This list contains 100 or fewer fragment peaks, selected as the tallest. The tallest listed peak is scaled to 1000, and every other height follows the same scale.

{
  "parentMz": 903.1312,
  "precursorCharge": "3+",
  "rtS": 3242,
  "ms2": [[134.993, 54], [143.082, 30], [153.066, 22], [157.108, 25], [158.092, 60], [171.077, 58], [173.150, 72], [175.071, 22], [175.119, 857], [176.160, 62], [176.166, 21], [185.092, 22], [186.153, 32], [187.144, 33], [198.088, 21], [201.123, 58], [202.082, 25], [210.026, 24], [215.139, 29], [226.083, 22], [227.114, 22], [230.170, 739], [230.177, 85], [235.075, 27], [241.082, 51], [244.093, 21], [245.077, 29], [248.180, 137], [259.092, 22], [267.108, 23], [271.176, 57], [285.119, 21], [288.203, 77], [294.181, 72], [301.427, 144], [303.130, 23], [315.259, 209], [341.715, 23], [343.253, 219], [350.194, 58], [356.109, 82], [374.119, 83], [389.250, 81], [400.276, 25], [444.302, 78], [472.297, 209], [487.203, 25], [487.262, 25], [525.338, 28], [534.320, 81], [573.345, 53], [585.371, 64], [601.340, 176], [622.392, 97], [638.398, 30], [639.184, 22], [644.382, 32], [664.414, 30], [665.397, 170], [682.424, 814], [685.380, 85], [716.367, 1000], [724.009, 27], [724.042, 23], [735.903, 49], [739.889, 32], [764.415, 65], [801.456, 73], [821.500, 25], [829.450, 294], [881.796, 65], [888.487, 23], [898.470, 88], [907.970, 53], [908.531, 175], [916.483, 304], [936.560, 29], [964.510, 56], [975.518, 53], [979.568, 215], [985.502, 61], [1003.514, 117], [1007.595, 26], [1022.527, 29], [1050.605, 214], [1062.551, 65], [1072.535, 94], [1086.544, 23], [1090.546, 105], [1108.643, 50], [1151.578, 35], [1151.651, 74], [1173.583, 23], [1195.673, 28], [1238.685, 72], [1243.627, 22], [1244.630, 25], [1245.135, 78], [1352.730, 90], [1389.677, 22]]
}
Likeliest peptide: [+229.1629]-LEEDISSSM[+15.9949]TNSTAASRPPVTLR (near certain)
Mods: a TMT 6/10/11-plex tag on the N-terminus and oxidation on M9
Theoretical neutral mass: 2706.3697 Da
Precursor mass error: +0.8 ppm
Share of listed intensity explained: 82%
Source protein: Poly(rC)-binding protein 2 (Pcbp2, Q61990)
Species: Mus musculus
Observed mass: 2706.372 Da
Fragment assignments:
internal AA 143.082
y1-H2O 157.108
y1-NH3 158.092
internal SS 175.071
y1 175.119
internal TL-CO 187.144
internal IS 201.123
internal NS 202.082
internal TL 215.139
whole tag 230.170
internal SM[+15.9949] 235.075
internal EE-H2O 241.082
internal ED 245.077
internal EE 259.092
y2-NH3 271.176
internal TNS-H2O 285.119
y2 288.203
internal PPV 294.181
internal TNS 303.130
a1 315.259
y6(2+) 341.715
b1 343.253
internal EED-H2O 356.109
internal EED 374.119
y3 389.250
a2 444.302
b2 472.297
internal EEDI 487.203
y10(2+) 534.320
a3 573.345
y5 585.371
b3 601.340
y6-H2O 664.414
y6-NH3 665.397
y6 682.424
y13(2+) 685.380
b4 716.367
y14(2+) 735.903
a5 801.456
y7-NH3 821.500
b5 829.450
precursor-CH4SO(3+) 881.796
a6 888.487
b6-H2O 898.470
y8-NH3 908.531
b6 916.483
a7 975.518
y9-NH3 979.568
b7-H2O 985.502
b7 1003.514
y10-NH3 1050.605
a8 1062.551
b8-H2O 1072.535
b8 1090.546
y11-NH3 1151.651
b9-CH4SO 1173.583
y12-NH3 1238.685
y13-NH3 1352.730

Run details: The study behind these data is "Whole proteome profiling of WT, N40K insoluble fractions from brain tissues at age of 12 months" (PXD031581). The sample was obtained from Mus musculus. Proteins were digested with trypsin. Which instrument and fragmentation? Q Exactive HF and HCD.